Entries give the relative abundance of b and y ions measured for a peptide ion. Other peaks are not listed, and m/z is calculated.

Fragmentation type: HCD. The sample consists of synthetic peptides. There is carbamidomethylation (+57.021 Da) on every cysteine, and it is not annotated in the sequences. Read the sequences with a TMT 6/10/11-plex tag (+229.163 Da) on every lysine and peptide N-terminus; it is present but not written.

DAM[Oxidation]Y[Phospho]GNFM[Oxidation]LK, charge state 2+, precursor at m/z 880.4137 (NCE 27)
[345.197, 100] <b(1)+>
[376.276, 69] <y(1)+>
[416.234, 37] <b(2)+>
[489.360, 23] <y(2)+>
[563.270, 10] <b(3)+>
[636.395, 7] <y(3)+>
[783.464, 9] <y(4)+>
[806.299, 6] <b(4)+>
[897.507, 3] <y(5)+>
[954.528, 6] <y(6)+>
[977.364, 6] <b(6)+>
[1124.432, 5] <b(7)+>
[1197.558, 3] <y(7)+>
[1271.468, 4] <b(8)+>
[1384.552, 4] <b(9)+>
[1415.630, 7] <y(9)+>

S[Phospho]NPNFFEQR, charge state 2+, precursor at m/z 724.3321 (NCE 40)
[175.119, 82] <y(1)+>
[303.178, 100] <y(2)+>
[397.169, 20] <b(1)+>
[432.220, 8] <y(3)+>
[511.211, 8] <b(2)+>
[579.289, 12] <y(4)+>
[722.307, 11] <b(4)+>
[726.357, 12] <y(5)+>
[840.400, 7] <y(6)+>
[869.376, 6] <b(5)+>
[937.453, 43] <y(7)+>
[1051.496, 14] <y(8)+>
[1145.487, 3] <b(7)+>

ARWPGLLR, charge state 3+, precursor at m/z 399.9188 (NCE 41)
[175.119, 100] <y(1)+>
[229.158, 53] <b(2)++>
[229.658, 10] <y(4)++>
[278.184, 10] <y(5)++>
[288.203, 12] <y(2)+>
[301.207, 34] <b(1)+>
[322.198, 6] <b(3)++>
[370.724, 3] <b(4)++>
[399.235, 35] <b(5)++>
[401.287, 15] <y(3)+>
[455.777, 6] <b(6)++>
[457.308, 10] <b(2)+>
[458.309, 63] <y(4)+>
[555.361, 82] <y(5)+>
[741.441, 11] <y(6)+>
[797.462, 8] <b(5)+>

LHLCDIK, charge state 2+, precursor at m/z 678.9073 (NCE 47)
[343.254, 100] <b(1)+>
[376.276, 51] <y(1)+>
[480.313, 62] <b(2)+>
[489.360, 54] <y(2)+>
[593.397, 10] <b(3)+>
[604.387, 9] <y(3)+>
[753.428, 2] <b(4)+>
[764.417, 15] <y(4)+>
[868.455, 15] <b(5)+>
[877.501, 8] <y(5)+>
[1014.560, 3] <y(6)+>

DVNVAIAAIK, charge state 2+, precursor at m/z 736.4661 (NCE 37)
[345.197, 80] <b(1)+>
[376.276, 74] <y(1)+>
[444.266, 33] <b(2)+>
[489.360, 39] <y(2)+>
[558.308, 88] <b(3)+>
[560.397, 41] <y(3)+>
[631.434, 60] <y(4)+>
[657.377, 64] <b(4)+>
[728.414, 100] <b(5)+>
[744.518, 31] <y(5)+>
[815.555, 46] <y(6)+>
[841.498, 49] <b(6)+>
[912.535, 41] <b(7)+>
[914.624, 10] <y(7)+>
[983.572, 35] <b(8)+>
[1028.667, 14] <y(8)+>
[1096.656, 11] <b(9)+>
[1127.735, 7] <y(9)+>